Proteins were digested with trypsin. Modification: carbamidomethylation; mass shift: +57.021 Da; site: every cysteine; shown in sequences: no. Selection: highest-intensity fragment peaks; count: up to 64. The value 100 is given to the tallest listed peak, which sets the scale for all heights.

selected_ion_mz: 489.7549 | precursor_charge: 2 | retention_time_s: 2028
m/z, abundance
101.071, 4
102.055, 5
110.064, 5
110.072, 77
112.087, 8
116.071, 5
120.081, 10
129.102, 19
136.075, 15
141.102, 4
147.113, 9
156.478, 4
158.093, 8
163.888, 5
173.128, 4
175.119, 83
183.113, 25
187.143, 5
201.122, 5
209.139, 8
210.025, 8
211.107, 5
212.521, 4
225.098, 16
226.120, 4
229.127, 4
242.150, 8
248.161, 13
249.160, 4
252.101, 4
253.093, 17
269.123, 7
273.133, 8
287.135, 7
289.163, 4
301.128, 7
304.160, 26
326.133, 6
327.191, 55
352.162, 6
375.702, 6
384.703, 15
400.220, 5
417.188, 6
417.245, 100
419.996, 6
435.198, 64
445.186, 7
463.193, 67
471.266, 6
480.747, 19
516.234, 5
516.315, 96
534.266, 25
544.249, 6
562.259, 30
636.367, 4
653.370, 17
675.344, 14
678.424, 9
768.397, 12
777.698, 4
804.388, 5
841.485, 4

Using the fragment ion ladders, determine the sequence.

A precursor at m/z 489.7549 with charge 2+ means a neutral mass of 977.495 Da.

Start at 19.018 (water plus a proton) and follow the y series from the C-terminus:
y1 175.119: +156.101 = R
y2 304.160: +129.041 = E
y3 417.245: +113.085 = L/I
y4 516.315: +99.070 = V
y5 653.370: +137.055 = H
y6 768.397: +115.027 = D
Delta mass, final y ion to intact peptide (MH+): 210.11 = a gap (residues unknown)

b series | from N-terminus | start H+ (1.007):
b 211.107: +210.100 = a gap (residues unknown)
b 326.133: +115.026 = D
b 463.193: +137.060 = H
b 562.259: +99.066 = V
b 675.344: +113.085 = L/I
b 804.388: +129.044 = E
Going from the last b ion to the whole peptide (MH+ minus water): 156.10 = R

Together the steps give <gap 210.100>DHVLER, with each open stretch written as its mass. Each L may be isoleucine.

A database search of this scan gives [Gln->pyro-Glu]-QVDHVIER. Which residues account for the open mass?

Gap 210.100 -> [Gln->pyro-Glu]-QV (210.100)
Peptide mass: 977.493 Da (calculated).

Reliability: 0.99
Peak assignments:
- immonium Q, 101.071
- immonium E, 102.055
- immonium H, 110.072
- immonium R-NH3, 112.087
- y1-NH3, 158.093
- y1, 175.119
- a2, 183.113
- b2, 211.107
- int DH-CO, 225.098
- int DH, 253.093
- y2-NH3, 287.135
- y2, 304.160
- b3, 326.133
- y5++, 327.191
- int VDH, 352.162
- y6-H2O++, 375.702
- y6++, 384.703
- y3-NH3, 400.220
- y3, 417.245
- a4, 435.198
- b4-H2O, 445.186
- b4, 463.193
- precursor-H2O++, 480.747
- y4, 516.315
- a5, 534.266
- b5-H2O, 544.249
- b5, 562.259
- y5, 653.370
- b6, 675.344
- y6, 768.397
- b7, 804.388